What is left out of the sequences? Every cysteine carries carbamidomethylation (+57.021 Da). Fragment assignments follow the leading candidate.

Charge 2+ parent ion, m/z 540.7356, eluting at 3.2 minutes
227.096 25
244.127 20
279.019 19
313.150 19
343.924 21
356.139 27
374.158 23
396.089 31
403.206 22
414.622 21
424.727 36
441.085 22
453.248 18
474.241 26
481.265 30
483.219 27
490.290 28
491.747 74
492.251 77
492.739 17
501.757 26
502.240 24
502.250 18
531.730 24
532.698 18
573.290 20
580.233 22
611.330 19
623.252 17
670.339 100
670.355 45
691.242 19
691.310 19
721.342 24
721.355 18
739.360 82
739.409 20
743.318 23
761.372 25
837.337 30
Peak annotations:
244.127	b2
313.150	b3-H3PO4
483.219	y8(2+)
491.747	p-H3PO4(2+)
492.251	p-H3PO4(2+) iso1
502.250	y4
531.730	p-H2O(2+)
573.290	y5
670.339	y6
739.360	y7-H3PO4
837.337	y7
Possible identities:
* DKS[+79.9663]PAPEEK (prob. 99%)
Calculated monoisotopic mass: 1079.4536 Da
Matched intensity: 42%
Backbone bonds with an ion: 5 of 8
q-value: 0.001
Protein: Serine/threonine-protein kinase MRCK gamma (CDC42BPG, Q6DT37)
Species: Homo sapiens
Observed mass: 1079.457 Da
Order not shown by the fragments: P6-K9

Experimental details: The analysed material came from Homo sapiens. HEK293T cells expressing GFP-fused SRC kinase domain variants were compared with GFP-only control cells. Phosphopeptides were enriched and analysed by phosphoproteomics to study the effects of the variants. The digest was prepared with trypsin.